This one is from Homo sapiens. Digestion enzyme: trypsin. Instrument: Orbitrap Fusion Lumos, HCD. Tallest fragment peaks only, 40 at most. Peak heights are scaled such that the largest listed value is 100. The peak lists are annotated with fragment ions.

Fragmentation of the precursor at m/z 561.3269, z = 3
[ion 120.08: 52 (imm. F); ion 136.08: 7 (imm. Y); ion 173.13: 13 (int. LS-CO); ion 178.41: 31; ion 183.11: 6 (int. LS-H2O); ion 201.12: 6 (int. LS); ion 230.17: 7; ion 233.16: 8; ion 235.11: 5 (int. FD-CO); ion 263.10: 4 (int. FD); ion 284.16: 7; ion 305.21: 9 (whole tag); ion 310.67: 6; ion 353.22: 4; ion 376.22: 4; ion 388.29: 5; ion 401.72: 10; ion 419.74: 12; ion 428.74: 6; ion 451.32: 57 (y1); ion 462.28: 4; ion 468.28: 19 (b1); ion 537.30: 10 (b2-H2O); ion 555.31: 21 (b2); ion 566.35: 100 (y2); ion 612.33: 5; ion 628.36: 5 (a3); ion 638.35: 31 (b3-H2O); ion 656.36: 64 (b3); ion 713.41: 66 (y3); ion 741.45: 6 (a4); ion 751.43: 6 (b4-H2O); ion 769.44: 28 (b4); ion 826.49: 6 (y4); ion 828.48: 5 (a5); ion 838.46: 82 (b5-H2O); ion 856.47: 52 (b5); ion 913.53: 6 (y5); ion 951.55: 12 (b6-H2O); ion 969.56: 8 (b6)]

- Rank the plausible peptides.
  (tmtpro)-YSTLSLFDK(tmtpro) (secure, 99%)

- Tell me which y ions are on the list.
  y1, y2, y3, y4 and y5.

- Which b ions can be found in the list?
  b1, b2, b3, b4, b5 and b6.

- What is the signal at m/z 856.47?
  m/z 856.47 is b5: the first 5 residues (YSTLS), charge 1+.